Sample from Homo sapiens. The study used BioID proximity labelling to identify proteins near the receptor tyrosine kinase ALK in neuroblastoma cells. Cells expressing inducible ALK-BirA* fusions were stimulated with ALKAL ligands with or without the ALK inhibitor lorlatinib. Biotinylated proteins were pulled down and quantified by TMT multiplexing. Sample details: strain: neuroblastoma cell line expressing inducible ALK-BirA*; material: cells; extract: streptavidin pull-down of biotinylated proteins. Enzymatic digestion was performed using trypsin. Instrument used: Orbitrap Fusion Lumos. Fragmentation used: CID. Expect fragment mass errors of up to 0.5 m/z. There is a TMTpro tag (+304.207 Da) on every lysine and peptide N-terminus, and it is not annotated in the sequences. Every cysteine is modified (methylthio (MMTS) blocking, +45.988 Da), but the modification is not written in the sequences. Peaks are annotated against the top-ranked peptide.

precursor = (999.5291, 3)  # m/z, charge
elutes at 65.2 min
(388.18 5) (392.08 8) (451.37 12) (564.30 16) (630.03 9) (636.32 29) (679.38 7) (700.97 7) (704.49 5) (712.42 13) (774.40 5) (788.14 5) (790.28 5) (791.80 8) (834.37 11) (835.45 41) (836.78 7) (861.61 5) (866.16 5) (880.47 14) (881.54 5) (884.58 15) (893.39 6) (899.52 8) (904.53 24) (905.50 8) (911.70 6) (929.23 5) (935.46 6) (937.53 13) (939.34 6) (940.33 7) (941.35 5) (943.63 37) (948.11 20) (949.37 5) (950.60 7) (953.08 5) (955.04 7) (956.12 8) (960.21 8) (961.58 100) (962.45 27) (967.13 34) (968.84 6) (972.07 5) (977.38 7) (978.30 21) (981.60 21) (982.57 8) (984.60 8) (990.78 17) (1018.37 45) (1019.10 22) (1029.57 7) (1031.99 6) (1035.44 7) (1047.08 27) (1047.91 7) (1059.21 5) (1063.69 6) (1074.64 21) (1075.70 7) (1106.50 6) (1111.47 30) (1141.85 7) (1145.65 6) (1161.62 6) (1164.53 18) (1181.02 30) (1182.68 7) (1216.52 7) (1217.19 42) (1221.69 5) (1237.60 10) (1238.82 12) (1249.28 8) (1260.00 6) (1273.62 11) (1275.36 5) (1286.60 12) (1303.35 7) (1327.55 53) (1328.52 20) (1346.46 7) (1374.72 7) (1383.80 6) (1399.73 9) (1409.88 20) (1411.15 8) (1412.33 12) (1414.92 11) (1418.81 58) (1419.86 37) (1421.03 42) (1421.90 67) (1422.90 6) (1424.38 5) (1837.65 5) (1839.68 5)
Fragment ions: 451.37 is y1; 564.30 is y2; 679.38 is y3; 904.53 is y5; 961.58 is y6; 1074.64 is y7; 1237.60 is y8; 835.45 is y9 2+; 943.63 is y11 2+; 1029.57 is y13 2+; 1145.65 is y15 2+; 1181.02 is y16 2+; 1238.82 is y17 2+; 1303.35 is y18 2+; 636.32 is b3; 939.34 is b6; 1111.47 is b8; 1327.55 is b10; 880.47 is b11 2+; 1018.37 is b13 2+; 1047.08 is b14 2+; 1217.19 is b17 2+; 1273.62 is b18 2+; 905.50 is y5 isotope; 962.45 is y6 isotope; 1075.70 is y7 isotope; 1328.52 is b10 isotope
Proposed peptide: SEDAMTGDTDKYLGPQDLK
Assignment confidence: 99%
Competing matches: nothing close
PTMs: only the fixed ones
Formula: C111[13C]21H213N25[15N]6O44S
Calculated monoisotopic mass: 2995.5630 Da
Mass error: +0.8 ppm
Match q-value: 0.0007
Precursor neutral mass: 2995.565 Da